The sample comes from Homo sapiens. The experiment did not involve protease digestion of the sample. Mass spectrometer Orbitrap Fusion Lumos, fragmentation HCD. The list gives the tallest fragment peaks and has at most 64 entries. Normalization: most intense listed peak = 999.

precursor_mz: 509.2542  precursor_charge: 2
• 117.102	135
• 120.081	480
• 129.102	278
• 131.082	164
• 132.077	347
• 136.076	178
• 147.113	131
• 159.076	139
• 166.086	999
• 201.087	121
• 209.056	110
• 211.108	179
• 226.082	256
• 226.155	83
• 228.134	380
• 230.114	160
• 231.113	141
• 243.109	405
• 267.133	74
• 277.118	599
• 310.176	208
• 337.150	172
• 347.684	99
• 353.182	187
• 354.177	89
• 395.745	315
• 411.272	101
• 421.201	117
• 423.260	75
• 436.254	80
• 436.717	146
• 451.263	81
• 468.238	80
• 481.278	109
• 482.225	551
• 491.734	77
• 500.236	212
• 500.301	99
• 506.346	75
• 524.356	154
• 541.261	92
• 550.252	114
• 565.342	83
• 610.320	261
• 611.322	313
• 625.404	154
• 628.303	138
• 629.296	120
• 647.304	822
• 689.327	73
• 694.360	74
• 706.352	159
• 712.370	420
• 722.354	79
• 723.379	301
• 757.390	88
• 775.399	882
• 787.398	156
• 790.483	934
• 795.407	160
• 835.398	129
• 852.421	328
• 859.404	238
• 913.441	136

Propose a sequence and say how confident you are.
1) NQKPPSAEF | 0.99

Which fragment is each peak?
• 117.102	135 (?)
• 120.081	480 (imm. F)
• 129.102	278 (?)
• 131.082	164 (?)
• 132.077	347 (?)
• 136.076	178 (?)
• 147.113	131 (?)
• 159.076	139 (?)
• 166.086	999 (y1)
• 201.087	121 (int AE)
• 209.056	110 (?)
• 211.108	179 (?)
• 226.082	256 (b2-NH3)
• 226.155	83 (int KP)
• 228.134	380 (?)
• 230.114	160 (?)
• 231.113	141 (?)
• 243.109	405 (b2)
• 267.133	74 (?)
• 277.118	599 (y2-H2O)
• 310.176	208 (?)
• 337.150	172 (?)
• 347.684	99 (?)
• 353.182	187 (int PPSA)
• 354.177	89 (b3-NH3)
• 395.745	315 (?)
• 411.272	101 (?)
• 421.201	117 (?)
• 423.260	75 (?)
• 436.254	80 (?)
• 436.717	146 (?)
• 451.263	81 (int QKPP)
• 468.238	80 (?)
• 481.278	109 (?)
• 482.225	551 (int PPSAE)
• 491.734	77 (?)
• 500.236	212 (?)
• 500.301	99 (?)
• 506.346	75 (?)
• 524.356	154 (?)
• 541.261	92 (?)
• 550.252	114 (y5)
• 565.342	83 (?)
• 610.320	261 (?)
• 611.322	313 (?)
• 625.404	154 (?)
• 628.303	138 (?)
• 629.296	120 (y6-H2O)
• 647.304	822 (y6)
• 689.327	73 (?)
• 694.360	74 (?)
• 706.352	159 (b7-NH3)
• 712.370	420 (?)
• 722.354	79 (?)
• 723.379	301 (b7)
• 757.390	88 (y7-H2O)
• 775.399	882 (y7)
• 787.398	156 (?)
• 790.483	934 (?)
• 795.407	160 (?)
• 835.398	129 (b8-NH3)
• 852.421	328 (b8)
• 859.404	238 (?)
• 913.441	136 (?)
Likely also present: GTM[Oxidation]TGMLYK, 2+, precursor 509.24. Ions: 147.113 = y1; 159.076 = b2; 310.176 = y2; 423.260 = y3; 611.322 = y5; 712.370 = y6; 859.404 = y7